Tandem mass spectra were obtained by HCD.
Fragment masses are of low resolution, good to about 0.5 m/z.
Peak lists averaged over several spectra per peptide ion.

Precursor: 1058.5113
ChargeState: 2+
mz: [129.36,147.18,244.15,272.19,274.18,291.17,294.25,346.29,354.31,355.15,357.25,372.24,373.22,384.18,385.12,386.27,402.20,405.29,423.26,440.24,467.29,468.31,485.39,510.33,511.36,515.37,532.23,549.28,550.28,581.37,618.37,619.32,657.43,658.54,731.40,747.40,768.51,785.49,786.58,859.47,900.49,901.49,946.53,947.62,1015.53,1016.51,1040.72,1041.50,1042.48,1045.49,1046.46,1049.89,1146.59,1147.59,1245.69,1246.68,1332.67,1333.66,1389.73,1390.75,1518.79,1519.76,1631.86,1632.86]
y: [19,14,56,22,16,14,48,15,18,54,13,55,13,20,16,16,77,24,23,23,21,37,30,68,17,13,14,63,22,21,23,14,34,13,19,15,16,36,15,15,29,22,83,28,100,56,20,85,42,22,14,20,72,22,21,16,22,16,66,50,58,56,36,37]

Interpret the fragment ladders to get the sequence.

The precursor is at m/z 1058.5113, its charge is 2+, and its neutral mass is 2115.008 Da.

y series | from C-terminus | start H2O + H+ (19.018):
y2 272.19: +253.17 = a gap that may be P + R (this step gives no order)
y3 386.27: +114.08 = N
y4 515.37: +129.10 = E
y6 731.40: +216.03 = a gap that may be C + L/I, or D + T, or E + S (this step gives no order)
y7 859.47: +128.07 = K/Q
y8 946.53: +87.06 = S
y9 1045.49: +98.96 = V
y10 1146.59: +101.10 = T
y11 1245.69: +99.10 = V
y12 1332.67: +86.98 = S
y13 1389.73: +57.06 = G
y14 1518.79: +129.06 = E
y15 1631.86: +113.07 = L/I
MH+ - last y ion: 484.16 = an unread stretch

From the N-terminus, the b series, with one proton (1.007) as its origin:
b2 244.15: +243.14 = a gap that may be D + K/Q, or E + N, or G + W, or R + S (this step gives no order)
b3 372.24: +128.09 = K/Q
b4 485.39: +113.15 = L/I

What the steps support is [gap 243.14](K/Q)LLEGSVTVS(K/Q)[gap 216.03]EN[gap 253.17]; they leave the rest open. L is written for L/I.

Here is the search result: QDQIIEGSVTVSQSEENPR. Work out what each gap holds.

QD accounts for the 243.14 gap (calc. 243.086).
SE accounts for the 216.03 gap (calc. 216.075).
PR accounts for the 253.17 gap (calc. 253.154).
Peptide mass: 2115.008 Da (calculated).

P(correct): 99%
Labelled peaks:
  946.53 y8+
  1146.59 y10+
  1389.73 y13+
  1518.79 y14+
  244.15 b2+
  1519.76 y14+ iso1
  372.24 b3+
  355.15 b3-NH3+
  1390.75 y13+ iso1
  1632.86 y15+ iso1
  468.31 b4-NH3+
  1631.86 y15+
  485.39 b4+
  947.62 y8+ iso1
  1147.59 y10+ iso1
  1332.67 y12+
  1045.49 y9+
  272.19 y2+
  581.37 b5-NH3+
  467.29 b4-H2O+
  1245.69 y11+
  1049.89 p-H2O++
  731.40 y6+
  354.31 b3-H2O+
  1333.66 y12+ iso1
  386.27 y3+
  1246.68 y11+ iso1
  859.47 y7+
  1046.46 y9+ iso1
  515.37 y4+
  373.22 b3+ iso1